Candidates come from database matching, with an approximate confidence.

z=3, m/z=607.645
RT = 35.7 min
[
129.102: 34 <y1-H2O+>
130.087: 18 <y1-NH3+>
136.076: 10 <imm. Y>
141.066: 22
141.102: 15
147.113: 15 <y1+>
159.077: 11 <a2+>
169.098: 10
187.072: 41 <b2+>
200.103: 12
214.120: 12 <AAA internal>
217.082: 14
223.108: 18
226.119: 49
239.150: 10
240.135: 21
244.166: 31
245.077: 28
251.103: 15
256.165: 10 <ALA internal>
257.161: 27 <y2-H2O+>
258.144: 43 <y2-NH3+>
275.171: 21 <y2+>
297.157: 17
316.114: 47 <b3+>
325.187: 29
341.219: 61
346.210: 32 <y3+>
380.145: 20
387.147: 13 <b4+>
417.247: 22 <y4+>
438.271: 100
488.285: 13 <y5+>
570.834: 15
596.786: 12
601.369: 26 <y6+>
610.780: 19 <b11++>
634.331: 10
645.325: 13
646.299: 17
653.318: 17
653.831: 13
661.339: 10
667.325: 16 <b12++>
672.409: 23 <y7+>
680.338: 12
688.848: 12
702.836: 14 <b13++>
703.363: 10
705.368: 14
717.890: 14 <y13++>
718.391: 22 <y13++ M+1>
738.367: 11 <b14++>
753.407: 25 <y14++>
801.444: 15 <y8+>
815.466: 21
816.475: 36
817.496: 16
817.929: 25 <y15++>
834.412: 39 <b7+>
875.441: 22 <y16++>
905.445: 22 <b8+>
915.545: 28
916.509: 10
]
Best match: ADEAYRKADEALAAAQK
Probability: 0.99
Calculated mass: 1819.9064 Da
Explained intensity: 47%
Backbone bonds with an ion: 14 of 16
Precursor neutral mass: 1819.913 Da
Order not fixed by the main ion series: Y5-K7

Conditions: Peptides were produced with trypsin as the protease. Instrument: Q Exactive HF (fragmentation by HCD).